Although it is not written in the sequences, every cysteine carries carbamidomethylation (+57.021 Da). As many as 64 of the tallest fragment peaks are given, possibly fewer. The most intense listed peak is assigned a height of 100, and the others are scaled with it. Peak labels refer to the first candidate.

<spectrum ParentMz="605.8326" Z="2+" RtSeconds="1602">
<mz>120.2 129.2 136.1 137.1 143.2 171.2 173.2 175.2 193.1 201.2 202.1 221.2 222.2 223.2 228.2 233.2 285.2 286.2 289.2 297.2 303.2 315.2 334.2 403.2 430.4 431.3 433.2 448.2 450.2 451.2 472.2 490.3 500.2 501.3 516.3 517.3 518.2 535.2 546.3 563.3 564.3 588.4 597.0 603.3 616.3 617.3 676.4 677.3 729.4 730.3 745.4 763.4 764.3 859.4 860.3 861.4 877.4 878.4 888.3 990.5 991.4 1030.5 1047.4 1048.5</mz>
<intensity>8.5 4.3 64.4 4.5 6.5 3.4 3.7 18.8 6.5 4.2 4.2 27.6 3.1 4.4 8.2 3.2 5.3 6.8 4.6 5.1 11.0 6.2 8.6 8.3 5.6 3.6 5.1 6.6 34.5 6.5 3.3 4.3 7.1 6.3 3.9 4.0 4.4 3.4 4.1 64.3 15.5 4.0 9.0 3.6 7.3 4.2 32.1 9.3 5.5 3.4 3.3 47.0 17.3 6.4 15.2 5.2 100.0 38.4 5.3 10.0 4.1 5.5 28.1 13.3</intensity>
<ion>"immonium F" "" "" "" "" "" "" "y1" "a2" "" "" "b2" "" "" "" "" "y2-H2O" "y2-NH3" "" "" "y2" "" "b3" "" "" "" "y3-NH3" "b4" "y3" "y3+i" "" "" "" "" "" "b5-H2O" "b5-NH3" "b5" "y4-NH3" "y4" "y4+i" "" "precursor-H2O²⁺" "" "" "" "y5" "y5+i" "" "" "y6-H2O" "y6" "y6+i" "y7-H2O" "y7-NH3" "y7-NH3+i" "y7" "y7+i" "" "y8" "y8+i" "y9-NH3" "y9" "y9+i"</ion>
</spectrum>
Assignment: YGINSILFQR
Probability: 0.99
Calculated mass: 1209.6506 Da
Mass error: +0.0 ppm
Bond coverage: 9 of 9
From protein: Mitotic spindle assembly checkpoint protein MAD2A (mad2, Q9VRQ2)
Residues: 26-35
Organism: Drosophila melanogaster
Observed mass: 1209.651 Da
Residues the ladder does not order: none

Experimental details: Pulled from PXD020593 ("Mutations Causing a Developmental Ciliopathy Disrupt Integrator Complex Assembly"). The study's record names Drosophila melanogaster and Homo sapiens. Recorded for this sample: strain: S2. Digest: trypsin. Instrument = Orbitrap Fusion. Expect fragment mass errors of up to 0.5 m/z.